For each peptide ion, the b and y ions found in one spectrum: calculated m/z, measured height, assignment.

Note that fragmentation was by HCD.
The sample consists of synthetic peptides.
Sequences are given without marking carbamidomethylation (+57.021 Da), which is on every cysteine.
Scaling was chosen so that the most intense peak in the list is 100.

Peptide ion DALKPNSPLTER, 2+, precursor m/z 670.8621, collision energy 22
175.119 : 3 (y1)
187.071 : 5 (b2)
300.155 : 17 (b3)
428.250 : 7 (b4)
457.241 : 2 (y8^2)
521.288 : 23 (y9^2)
525.303 : 1 (b5)
577.830 : 8 (y10^2)
613.349 : 20 (y11^2)
615.346 : 2 (y5)
639.346 : 1 (b6)
702.378 : 2 (y6)
816.421 : 2 (y7)
913.474 : 100 (y8)
1041.569 : 4 (y9)
1166.605 : 2 (b11)

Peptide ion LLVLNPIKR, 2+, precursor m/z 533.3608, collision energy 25
175.119 : 12 (y1)
227.175 : 100 (b2)
303.214 : 3 (y2)
314.200 : 7 (y5^2)
326.244 : 50 (b3)
370.742 : 13 (y6^2)
420.277 : 92 (y7^2)
439.328 : 8 (b4)
476.819 : 45 (y8^2)
513.351 : 58 (y4)
553.371 : 4 (b5)
627.394 : 67 (y5)
740.478 : 92 (y6)
839.546 : 100 (y7)
891.603 : 2 (b8)
952.630 : 6 (y8)

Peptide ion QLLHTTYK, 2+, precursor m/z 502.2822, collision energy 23
147.113 : 30 (y1)
242.150 : 47 (b2)
310.176 : 10 (y2)
325.169 : 20 (y5^2)
355.234 : 17 (b3)
381.711 : 17 (y6^2)
411.224 : 10 (y3)
438.253 : 10 (y7^2)
512.271 : 37 (y4)
649.330 : 50 (y5)
762.414 : 100 (y6)
857.452 : 17 (b7)
875.499 : 13 (y7)

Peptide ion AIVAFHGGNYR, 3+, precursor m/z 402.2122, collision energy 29
175.119 : 7 (y1)
185.128 : 23 (b2)
284.197 : 2 (b3)
352.167 : 100 (y6^2)
425.701 : 33 (y7^2)
452.225 : 3 (y3)
461.220 : 31 (y8^2)
509.247 : 10 (y4)
510.754 : 47 (y9^2)
566.268 : 91 (y5)
703.327 : 36 (y6)
850.395 : 12 (y7)
921.433 : 5 (y8)

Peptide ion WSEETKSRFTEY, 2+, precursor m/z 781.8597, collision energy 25
182.081 : 9 (y1)
274.119 : 8 (b2)
403.161 : 9 (b3)
532.204 : 10 (b4)
626.801 : 30 (b10^2)
645.304 : 37 (y10^2)
688.820 : 57 (y11^2)
691.323 : 100 (b11^2)
715.341 : 15 (y5)
761.346 : 13 (b6)
802.373 : 54 (y6)
930.468 : 23 (y7)
1031.516 : 41 (y8)
1151.548 : 11 (b9)
1160.558 : 32 (y9)
1289.601 : 27 (y10)
1376.633 : 14 (y11)

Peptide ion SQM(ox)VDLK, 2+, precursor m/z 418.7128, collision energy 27
147.113 : 27 (y1)
216.098 : 59 (b2)
260.197 : 91 (y2)
311.167 : 1 (y5^2)
363.133 : 16 (b3)
375.197 : 8 (y6^2)
375.224 : 19 (y3)
462.202 : 4 (b4)
474.292 : 23 (y4)
577.229 : 11 (b5)
621.328 : 100 (y5)
749.386 : 4 (y6)

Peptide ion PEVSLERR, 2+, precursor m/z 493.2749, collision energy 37
175.119 : 99 (y1)
227.103 : 100 (b2)
326.171 : 20 (b3)
330.693 : 6 (y5^2)
331.220 : 26 (y2)
380.227 : 67 (y6^2)
413.203 : 7 (b4)
444.749 : 16 (y7^2)
460.263 : 3 (y3)
573.347 : 3 (y4)
655.330 : 2 (b6)
660.379 : 21 (y5)
759.447 : 21 (y6)
811.431 : 11 (b7)
888.490 : 14 (y7)

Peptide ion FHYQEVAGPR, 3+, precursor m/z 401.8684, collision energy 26
136.589 : 1 (y2^2)
165.100 : 1 (y3^2)
175.119 : 7 (y1)
200.619 : 2 (y4^2)
272.172 : 6 (y2)
285.135 : 19 (b2)
329.193 : 30 (y3)
353.153 : 4 (b5^2)
400.230 : 100 (y4)
448.198 : 11 (b3)
499.299 : 10 (y5)
576.257 : 14 (b4)
628.341 : 3 (y6)
705.299 : 37 (b5)
804.367 : 4 (b6)

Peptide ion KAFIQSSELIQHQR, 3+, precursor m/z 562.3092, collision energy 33
175.119 : 13 (y1)
200.139 : 7 (b2)
220.622 : 8 (y3^2)
284.651 : 3 (y4^2)
294.679 : 5 (b5^2)
303.178 : 23 (y2)
338.195 : 1 (b6^2)
341.193 : 11 (y5^2)
347.208 : 6 (b3)
397.735 : 9 (y6^2)
440.236 : 55 (y3)
446.232 : 2 (b8^2)
460.292 : 10 (b4)
462.257 : 3 (y7^2)
502.774 : 1 (b9^2)
505.773 : 4 (y8^2)
549.289 : 12 (y9^2)
568.295 : 100 (y4)
588.350 : 6 (b5)
613.318 : 15 (y10^2)
669.860 : 14 (y11^2)
675.382 : 6 (b6)
681.379 : 55 (y5)
743.394 : 18 (y12^2)
762.414 : 7 (b7)
778.913 : 17 (y13^2)
794.463 : 27 (y6)
891.457 : 35 (b8)
923.506 : 15 (y7)
1004.541 : 27 (b9)
1010.538 : 15 (y8)
1097.570 : 28 (y9)
1117.625 : 5 (b10)
1225.628 : 11 (y10)
1245.684 : 2 (b11)
1338.712 : 2 (y11)